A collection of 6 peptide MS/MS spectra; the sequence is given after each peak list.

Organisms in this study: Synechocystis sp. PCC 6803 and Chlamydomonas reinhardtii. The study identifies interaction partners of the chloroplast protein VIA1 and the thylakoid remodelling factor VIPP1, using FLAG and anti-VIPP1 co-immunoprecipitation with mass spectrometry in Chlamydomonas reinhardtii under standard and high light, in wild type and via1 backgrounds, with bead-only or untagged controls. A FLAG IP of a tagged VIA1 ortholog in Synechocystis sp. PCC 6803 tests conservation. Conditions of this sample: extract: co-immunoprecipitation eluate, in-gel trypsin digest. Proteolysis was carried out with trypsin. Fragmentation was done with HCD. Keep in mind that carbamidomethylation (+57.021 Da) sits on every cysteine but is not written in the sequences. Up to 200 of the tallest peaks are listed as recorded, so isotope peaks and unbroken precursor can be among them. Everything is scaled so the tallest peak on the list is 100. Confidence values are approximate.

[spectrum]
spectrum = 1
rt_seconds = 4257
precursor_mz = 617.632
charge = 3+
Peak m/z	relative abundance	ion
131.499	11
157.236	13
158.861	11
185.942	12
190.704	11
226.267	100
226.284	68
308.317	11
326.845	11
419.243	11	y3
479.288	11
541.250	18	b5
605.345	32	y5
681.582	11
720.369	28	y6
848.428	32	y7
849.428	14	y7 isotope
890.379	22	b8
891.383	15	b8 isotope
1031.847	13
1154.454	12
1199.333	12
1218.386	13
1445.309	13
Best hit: GHFAQYGEIQDSVIMR, 0.90
Modifications: none; Molecular formula: C81H123N23O25S; Species: Chlamydomonas reinhardtii; Measured neutral mass: 1849.874 Da

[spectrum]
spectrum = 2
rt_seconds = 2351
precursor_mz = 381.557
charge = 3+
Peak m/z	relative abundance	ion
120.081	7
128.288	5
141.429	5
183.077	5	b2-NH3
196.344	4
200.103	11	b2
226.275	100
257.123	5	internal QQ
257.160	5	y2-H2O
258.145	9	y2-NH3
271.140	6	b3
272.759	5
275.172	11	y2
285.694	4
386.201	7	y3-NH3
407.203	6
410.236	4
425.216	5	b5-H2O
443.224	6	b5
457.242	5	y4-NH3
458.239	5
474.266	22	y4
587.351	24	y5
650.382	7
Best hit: QAAATILAQQK, 0.99
Modifications: none; Molecular formula: C49H87N15O16; Species: Chlamydomonas reinhardtii; Measured neutral mass: 1141.649 Da

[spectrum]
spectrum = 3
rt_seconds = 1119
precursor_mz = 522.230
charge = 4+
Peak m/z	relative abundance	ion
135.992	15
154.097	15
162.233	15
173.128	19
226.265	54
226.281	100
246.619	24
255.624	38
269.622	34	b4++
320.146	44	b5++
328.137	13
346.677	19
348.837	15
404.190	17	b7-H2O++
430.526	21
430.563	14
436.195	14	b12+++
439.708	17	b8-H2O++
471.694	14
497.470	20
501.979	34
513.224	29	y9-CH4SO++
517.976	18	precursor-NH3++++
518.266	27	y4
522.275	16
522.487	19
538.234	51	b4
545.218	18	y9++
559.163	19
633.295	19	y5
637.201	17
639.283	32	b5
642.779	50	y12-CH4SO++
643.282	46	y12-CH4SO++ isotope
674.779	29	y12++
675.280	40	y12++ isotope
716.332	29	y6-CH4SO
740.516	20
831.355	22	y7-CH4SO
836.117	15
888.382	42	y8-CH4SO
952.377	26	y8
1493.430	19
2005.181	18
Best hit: ERDHTVSATHGDM(ox)DQNTR, 0.90
Modifications: oxidation on M13; Molecular formula: C80H128N30O34S; Species: Chlamydomonas reinhardtii; Measured neutral mass: 2084.891 Da

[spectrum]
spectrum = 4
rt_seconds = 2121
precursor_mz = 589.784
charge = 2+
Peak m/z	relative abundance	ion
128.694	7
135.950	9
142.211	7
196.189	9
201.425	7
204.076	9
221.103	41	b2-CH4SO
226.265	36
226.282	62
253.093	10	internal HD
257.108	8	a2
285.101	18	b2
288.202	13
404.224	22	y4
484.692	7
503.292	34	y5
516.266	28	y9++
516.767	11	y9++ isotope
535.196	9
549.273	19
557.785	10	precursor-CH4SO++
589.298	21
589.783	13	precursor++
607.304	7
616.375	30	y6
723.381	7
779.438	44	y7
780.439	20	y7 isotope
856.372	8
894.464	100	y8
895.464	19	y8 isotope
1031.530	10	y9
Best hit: M(ox)HDYLVATGR, 0.99
Modifications: oxidation on M1; Molecular formula: C50H79N15O16S; Species: Chlamydomonas reinhardtii; Measured neutral mass: 1177.553 Da

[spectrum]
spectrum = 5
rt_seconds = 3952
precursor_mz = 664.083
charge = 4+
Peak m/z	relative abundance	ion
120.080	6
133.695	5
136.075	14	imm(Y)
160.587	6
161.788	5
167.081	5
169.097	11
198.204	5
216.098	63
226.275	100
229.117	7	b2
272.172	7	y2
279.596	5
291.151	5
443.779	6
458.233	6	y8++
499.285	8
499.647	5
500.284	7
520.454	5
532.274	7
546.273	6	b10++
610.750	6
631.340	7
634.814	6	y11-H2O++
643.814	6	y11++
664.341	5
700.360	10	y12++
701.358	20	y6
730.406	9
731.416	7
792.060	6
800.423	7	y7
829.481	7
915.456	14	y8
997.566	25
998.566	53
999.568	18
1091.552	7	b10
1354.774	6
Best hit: IDKHPNADSLYLEEIDVGEDKPR, 0.90
Modifications: none; Molecular formula: C115H181N31O41; Species: Chlamydomonas reinhardtii; Measured neutral mass: 2652.303 Da

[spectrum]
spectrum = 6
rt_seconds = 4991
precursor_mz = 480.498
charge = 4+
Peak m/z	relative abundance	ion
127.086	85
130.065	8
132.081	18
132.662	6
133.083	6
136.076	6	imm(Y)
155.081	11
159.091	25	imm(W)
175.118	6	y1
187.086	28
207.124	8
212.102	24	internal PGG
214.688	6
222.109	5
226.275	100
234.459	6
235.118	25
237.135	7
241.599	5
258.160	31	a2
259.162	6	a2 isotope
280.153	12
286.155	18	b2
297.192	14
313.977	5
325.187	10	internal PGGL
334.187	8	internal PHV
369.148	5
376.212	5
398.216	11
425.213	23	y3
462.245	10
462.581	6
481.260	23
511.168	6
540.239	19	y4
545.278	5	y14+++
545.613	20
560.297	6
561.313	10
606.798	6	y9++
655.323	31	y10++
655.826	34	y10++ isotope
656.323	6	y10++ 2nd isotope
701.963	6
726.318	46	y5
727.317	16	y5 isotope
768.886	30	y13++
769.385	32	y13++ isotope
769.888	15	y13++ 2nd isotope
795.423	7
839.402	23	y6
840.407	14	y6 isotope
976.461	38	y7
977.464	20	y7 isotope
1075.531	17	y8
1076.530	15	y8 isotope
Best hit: VWPGGLPHVHIWDYSR, 0.99
Modifications: none; Molecular formula: C92H127N25O21; Species: Chlamydomonas reinhardtii; Measured neutral mass: 1917.963 Da